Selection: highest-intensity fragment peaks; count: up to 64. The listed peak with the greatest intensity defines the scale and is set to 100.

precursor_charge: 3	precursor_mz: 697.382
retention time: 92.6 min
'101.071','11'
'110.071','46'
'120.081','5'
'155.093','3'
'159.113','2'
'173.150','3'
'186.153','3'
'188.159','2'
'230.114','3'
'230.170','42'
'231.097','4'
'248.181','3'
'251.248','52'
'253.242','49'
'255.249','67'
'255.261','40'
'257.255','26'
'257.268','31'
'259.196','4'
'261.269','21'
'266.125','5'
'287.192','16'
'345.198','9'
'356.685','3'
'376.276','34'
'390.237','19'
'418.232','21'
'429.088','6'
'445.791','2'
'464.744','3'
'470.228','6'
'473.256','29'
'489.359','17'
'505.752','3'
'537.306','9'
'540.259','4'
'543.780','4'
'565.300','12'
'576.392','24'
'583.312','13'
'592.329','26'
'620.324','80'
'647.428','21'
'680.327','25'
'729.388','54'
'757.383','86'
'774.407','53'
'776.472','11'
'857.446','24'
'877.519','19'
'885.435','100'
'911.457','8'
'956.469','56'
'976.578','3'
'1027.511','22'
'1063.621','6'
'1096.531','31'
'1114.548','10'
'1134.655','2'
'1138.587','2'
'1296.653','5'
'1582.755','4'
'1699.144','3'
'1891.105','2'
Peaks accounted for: 376.28 y1; 489.36 y2; 576.39 y3; 647.43 y4; 776.47 y5; 877.52 y6; 976.58 y7; 1063.62 y8; 1134.66 y9; 345.20 b1; 473.26 b2; 620.32 b3; 757.38 b4; 885.44 b5; 1027.51 b7; 1114.55 b8; 470.23 b6-NH3++; 505.75 b7-NH3++; 1096.53 b8-H2O; 1296.65 b10-H2O; 592.33 a3; 729.39 a4; 857.45 a5; 230.11 internal AAS; 231.10 internal TE; 266.13 internal HQ; 101.07 immonium Q; 110.07 immonium H; 120.08 immonium F; 230.17 cleaved tag
Call: (tmt)-DQFHQAASVTEASIK(tmt) (almost certain)
Mods: a TMT 6/10/11-plex tag on the N-terminus and a TMT 6/10/11-plex tag on K15
Intensity explained: 56%
Bonds covered: 14 of 14
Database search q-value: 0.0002
Precursor neutral mass: 2089.124 Da
Stretches of unproven order: none

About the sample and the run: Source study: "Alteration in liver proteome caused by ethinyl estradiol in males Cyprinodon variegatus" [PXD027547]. The sample was prepared from Cyprinodon variegatus. The sample: run type: fraction series; material: liver; sex: male; TMT mix: 5 ethinyl estradiol 100 ng/L pools and 5 solvent control (DMSO) pools; time: 7 days exposure. Proteins were subjected to digestion with trypsin. The instrument in this experiment was LTQ Orbitrap Elite.